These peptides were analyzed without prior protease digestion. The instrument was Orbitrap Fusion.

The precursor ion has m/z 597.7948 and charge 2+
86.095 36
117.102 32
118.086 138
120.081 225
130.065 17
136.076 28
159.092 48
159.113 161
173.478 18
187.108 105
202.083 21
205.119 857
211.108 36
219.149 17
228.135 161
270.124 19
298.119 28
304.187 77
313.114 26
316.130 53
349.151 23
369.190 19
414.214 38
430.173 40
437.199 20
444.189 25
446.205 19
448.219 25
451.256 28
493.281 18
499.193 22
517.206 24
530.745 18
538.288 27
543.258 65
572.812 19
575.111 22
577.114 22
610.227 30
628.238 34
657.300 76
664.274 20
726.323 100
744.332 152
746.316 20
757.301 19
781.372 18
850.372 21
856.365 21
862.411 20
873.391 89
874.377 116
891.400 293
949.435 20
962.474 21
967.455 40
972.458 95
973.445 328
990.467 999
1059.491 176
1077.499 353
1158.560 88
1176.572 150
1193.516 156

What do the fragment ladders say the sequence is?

The precursor ion (m/z 597.7948, charge 2+) has a neutral mass of 1193.575 Da.

y-ion series, C-terminus onward, starting at 19.018 (water plus a proton):
y1 118.086: +99.068 = V
y2 205.119: +87.033 = S
y3 304.187: +99.068 = V
y4 451.256: +147.069 = F
y5 538.288: +87.032 = S
y7 781.372: +243.084 = a gap, perhaps D + Q, or E + N, or G + W
y8 967.455: +186.083 = W
From the last y ion up to MH+: 227.13 = a gap, perhaps A + R, or L/I + N, or Q + V

We read the b series from the N-terminus, starting from a proton (1.007):
b2 228.135: +227.128 = a gap, perhaps A + R, or L/I + N, or Q + V
b3 414.214: +186.079 = W
b4 543.258: +129.044 = E
b5 657.300: +114.042 = N
b6 744.332: +87.032 = S
b7 891.400: +147.068 = F
b8 990.467: +99.067 = V
b9 1077.499: +87.032 = S
From the last b ion to the whole peptide (MH+, less water): 99.07 = V

So far the sequence reads (227.128 Da)WENSFVSV, with masses in place of the unread parts.

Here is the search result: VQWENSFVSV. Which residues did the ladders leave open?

VQ weighs 227.127, for the gap of 227.128.
Calculated mass 1193.572 Da; observed 1193.575 Da.

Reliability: 0.99
Peak annotations: 118.086 y1, 120.081 Imm-F, 159.092 Imm-W, 187.108 y2-H2O, 202.083 internal NS, 205.119 y2, 211.108 b2-NH3, 228.135 b2, 298.119 internal WE-H2O, 304.187 y3, 316.130 internal WE, 349.151 internal NSF, 414.214 b3, 430.173 internal WEN, 444.189 internal QWE, 448.219 internal NSFV, 451.256 y4, 517.206 internal WENS, 538.288 y5, 543.258 b4, 657.300 b5, 726.323 b6-H2O, 744.332 b6, 781.372 y7, 873.391 b7-H2O, 874.377 b7-NH3, 891.400 b7, 949.435 y8-H2O, 962.474 a8, 967.455 y8, 972.458 b8-H2O, 973.445 b8-NH3, 990.467 b8, 1059.491 b9-H2O, 1077.499 b9